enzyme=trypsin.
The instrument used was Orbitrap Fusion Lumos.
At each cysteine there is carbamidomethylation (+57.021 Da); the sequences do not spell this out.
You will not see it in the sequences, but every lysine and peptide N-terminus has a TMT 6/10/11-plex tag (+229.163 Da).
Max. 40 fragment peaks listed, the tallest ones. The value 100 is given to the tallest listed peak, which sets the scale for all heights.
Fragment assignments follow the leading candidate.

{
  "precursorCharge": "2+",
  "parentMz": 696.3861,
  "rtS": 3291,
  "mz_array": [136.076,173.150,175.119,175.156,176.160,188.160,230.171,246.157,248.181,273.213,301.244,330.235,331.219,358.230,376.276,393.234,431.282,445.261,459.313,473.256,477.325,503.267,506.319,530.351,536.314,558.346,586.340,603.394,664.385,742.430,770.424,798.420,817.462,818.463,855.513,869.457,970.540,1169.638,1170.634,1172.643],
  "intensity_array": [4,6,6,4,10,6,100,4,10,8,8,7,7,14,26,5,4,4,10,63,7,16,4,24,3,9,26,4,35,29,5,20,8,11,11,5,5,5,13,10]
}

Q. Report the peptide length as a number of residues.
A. 8 residues.

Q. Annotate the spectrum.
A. 376.28 y1+ +K, 358.23 b1+ +Q, 473.26 b2+ +D, 586.34 b3+ +L, 798.42 b5+ +PD, 869.46 b6+ +A, 459.31 y2-CH4SO+, 530.35 y3-CH4SO+, 742.43 y5-CH4SO+, 855.51 y6-CH4SO+, 970.54 y7-CH4SO+, 330.24 a1+, 445.26 a2+, 558.35 a3+, 770.42 a5+, 664.39 parent-CH4SO++, 230.17 tag ion

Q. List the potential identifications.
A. QDLPDAM[+15.9949]K (prob. 99%)

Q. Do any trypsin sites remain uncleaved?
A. No, none.

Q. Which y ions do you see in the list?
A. y1.

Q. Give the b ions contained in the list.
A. b1, b2, b3, b5 and b6.